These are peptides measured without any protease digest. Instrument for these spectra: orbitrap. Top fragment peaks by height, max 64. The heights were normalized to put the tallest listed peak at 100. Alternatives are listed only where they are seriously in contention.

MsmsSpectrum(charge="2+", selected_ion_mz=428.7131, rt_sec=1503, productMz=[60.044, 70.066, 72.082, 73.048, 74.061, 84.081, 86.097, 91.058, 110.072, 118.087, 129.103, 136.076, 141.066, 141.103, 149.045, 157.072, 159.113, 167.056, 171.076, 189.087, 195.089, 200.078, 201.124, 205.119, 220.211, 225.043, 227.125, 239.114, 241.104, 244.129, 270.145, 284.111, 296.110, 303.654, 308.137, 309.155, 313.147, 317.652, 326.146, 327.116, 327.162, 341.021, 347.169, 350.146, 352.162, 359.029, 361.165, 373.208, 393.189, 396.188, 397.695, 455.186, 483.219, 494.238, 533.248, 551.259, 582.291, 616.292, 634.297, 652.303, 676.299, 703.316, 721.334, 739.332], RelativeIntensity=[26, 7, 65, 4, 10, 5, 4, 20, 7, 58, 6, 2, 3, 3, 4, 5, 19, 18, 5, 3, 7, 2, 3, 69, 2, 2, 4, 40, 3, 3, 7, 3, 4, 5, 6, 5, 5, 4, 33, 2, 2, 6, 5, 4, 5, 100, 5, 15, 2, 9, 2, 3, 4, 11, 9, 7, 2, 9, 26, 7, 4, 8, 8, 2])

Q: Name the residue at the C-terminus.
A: Valine (V).

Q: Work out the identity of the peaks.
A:
118.087,y1
205.119,y2
239.114,b2
326.146,b3
494.238,b5
551.259,b6
652.303,b7
739.332,b8
308.137,b3-H2O
533.248,b6-H2O
634.297,b7-H2O
317.652,b7-H2O++
721.334,b8-H2O
361.165,b8-H2O++
74.061,a1
171.076,internal-TS-H2O
189.087,internal-TS
393.189,internal-HSPA
60.044,imm. S
70.066,imm. P
72.082,imm. V
110.072,imm. H

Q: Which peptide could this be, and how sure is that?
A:
#1 THSPAGTSV: 0.99

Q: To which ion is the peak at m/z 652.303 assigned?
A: m/z: 652.303 | Ion: b7 | Description: the first 7 residues (THSPAGT), charge 1+

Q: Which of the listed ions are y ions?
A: y1 and y2.

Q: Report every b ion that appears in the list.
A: b2, b3, b5, b6, b7 and b8.